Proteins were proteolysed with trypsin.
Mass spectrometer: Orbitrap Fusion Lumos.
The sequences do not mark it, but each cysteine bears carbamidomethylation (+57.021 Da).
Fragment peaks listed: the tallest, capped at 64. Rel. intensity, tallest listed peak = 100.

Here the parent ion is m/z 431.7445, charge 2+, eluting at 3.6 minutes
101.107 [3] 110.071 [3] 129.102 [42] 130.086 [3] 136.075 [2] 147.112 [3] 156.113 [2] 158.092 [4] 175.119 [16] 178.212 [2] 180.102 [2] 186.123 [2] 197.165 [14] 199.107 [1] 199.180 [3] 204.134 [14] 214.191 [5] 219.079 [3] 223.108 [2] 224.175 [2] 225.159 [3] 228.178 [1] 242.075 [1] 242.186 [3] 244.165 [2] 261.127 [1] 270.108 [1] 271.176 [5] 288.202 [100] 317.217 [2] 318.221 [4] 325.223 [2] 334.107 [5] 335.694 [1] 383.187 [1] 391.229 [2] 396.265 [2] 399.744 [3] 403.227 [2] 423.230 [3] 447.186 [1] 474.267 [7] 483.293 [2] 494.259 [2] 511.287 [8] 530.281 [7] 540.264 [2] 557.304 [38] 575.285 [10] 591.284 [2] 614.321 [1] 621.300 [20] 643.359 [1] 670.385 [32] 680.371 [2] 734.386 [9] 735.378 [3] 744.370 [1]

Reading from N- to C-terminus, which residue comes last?
It is arginine (R).

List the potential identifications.
KLMSDLR
Probability correct: 99%

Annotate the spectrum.
175.12: y1, 288.20: y2, 403.23: y3, 621.30: y5, 734.39: y6, 242.19: b2, 575.29: b5, 158.09: y1-17, 271.18: y2-17, 224.18: b2-18, 225.16: b2-17, 101.11: a1, 214.19: a2, 423.23: prec-17(2+), 219.08: internal-MS, 334.11: internal-MSD

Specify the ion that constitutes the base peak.
The signal at m/z 288.202 is annotated y2: the last 2 residues (LR), charge 1+.